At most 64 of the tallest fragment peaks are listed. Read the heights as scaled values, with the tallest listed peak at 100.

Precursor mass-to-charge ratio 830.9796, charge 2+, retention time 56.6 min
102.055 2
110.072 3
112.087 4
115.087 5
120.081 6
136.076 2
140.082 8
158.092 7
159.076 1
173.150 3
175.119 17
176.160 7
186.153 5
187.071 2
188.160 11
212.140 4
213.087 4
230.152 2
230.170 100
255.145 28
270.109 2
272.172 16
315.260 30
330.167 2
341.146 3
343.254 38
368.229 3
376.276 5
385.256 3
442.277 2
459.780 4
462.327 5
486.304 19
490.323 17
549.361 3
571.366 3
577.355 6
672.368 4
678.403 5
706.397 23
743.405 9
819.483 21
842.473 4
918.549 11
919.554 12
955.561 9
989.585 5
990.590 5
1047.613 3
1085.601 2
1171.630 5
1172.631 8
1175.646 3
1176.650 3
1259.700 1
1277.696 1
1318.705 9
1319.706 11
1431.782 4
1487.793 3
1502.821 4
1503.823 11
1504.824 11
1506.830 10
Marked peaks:
* 230.170 = tag ion
* 343.254 = b1
* 315.260 = a1
* 255.145 = y2-NH3
* 706.397 = b4
* 819.483 = b5
* 486.304 = y4
* 175.119 = y1
* 490.323 = b2
* 272.172 = y2
* 919.554 = b6 isotope
* 918.549 = b6
* 1319.706 = y12 isotope
* 955.561 = y9
* 1318.705 = y12
* 743.405 = y7
* 158.092 = y1-NH3
* 577.355 = b3
* 120.081 = imm(F)
* 990.590 = b7 isotope
* 989.585 = b7
* 678.403 = a4
* 1171.630 = y11
* 462.327 = a2
* 672.368 = y6
* 112.087 = imm(R-NH3)
* 842.473 = y8
* 1176.650 = b9 isotope
* 1175.646 = b9
* 549.361 = a3
* 385.256 = y3
* 368.229 = y3-NH3
* 187.071 = int. GE
* 330.167 = int. SEL
* 102.055 = imm(E)
* 159.076 = int. GE-CO
Possible identities: {"[TMT6plex]-LFSELVAGETLPR": 0.99}
Modified residues: a TMT 6/10/11-plex tag on the N-terminus
Formula: C73[13C]4H126N17[15N]O22
Monoisotopic mass: 1659.9399 Da
Precursor mass error: +2.9 ppm
Matched intensity: 78%
Bond coverage: 11 of 12
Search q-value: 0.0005
From protein: Centrosomal protein of 68 kDa (Cep68, Q8C0D9)
Location: 578-590
Neutral mass: 1659.945 Da

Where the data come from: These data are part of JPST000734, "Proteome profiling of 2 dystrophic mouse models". The biological source of the sample is Mus musculus. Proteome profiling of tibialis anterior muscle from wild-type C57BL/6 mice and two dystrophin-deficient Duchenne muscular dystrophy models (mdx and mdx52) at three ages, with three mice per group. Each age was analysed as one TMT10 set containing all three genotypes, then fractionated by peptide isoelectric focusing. Recorded for this sample: strain: C57BL/6 background; material: tibialis anterior muscle; health: mixed: healthy and Duchenne muscular dystrophy models; time: 80 weeks of age; multiplexed genotypes: wild type, mdx, mdx52 (3 mice each); fraction: IEF fraction 48. The peptides come from proteins digested with trypsin. Instrument: Q Exactive (fragmentation by HCD).